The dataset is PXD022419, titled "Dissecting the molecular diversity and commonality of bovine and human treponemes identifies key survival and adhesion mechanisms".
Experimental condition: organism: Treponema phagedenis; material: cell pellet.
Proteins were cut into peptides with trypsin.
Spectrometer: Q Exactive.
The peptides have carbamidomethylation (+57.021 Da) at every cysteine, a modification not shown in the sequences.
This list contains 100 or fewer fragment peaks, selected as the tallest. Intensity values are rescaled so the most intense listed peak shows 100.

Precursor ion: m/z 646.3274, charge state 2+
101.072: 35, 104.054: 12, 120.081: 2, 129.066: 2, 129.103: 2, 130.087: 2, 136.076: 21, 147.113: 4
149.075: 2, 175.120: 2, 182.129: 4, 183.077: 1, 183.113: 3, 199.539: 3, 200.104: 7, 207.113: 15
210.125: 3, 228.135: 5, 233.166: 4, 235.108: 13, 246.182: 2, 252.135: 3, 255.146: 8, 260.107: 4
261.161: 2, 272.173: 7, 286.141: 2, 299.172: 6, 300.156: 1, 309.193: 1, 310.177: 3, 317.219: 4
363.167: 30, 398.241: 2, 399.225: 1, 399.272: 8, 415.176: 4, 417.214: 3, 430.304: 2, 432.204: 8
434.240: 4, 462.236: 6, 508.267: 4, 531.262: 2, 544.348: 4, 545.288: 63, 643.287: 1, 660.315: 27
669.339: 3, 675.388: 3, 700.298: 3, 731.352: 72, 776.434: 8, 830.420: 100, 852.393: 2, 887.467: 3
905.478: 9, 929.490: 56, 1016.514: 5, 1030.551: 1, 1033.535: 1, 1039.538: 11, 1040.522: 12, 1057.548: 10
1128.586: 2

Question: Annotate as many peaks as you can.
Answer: 175.120 y1 +R, 272.173 y2 +P, 432.204 y3 +C, 545.288 y4 +I, 660.315 y5 +D, 731.352 y6 +A, 830.420 y7 +V, 929.490 y8 +V, 1057.548 y9 +Q, 1128.586 y10 +A, 235.108 b2 +YA, 363.167 b3 +Q, 462.236 b4 +V, 255.146 y2-17, 415.176 y3-17, 643.287 y5-17, 1039.538 y9-18, 1040.522 y9-17, 207.113 a2, 434.240 a4, 200.104 internal-AQ, 228.135 internal-QV, 286.141 internal-VAD, 299.172 internal-AQV, 300.156 internal-ADI, 398.241 internal-AQVV, 399.225 internal-VADI, 101.072 imm. Q, 136.076 imm. Y

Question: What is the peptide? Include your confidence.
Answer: YAQVVADICPR, confident, 99%
Probable co-eluting peptide: AGMQETMNLAVK, charge 2, m/z 646.82; its peaks: 129.066 b2, 147.113 y1, 246.182 y2, 260.107 b3, 317.219 y3, 430.304 y4, 544.348 y5, 675.388 y6, 776.434 y7, 905.478 y8, 1033.535 y9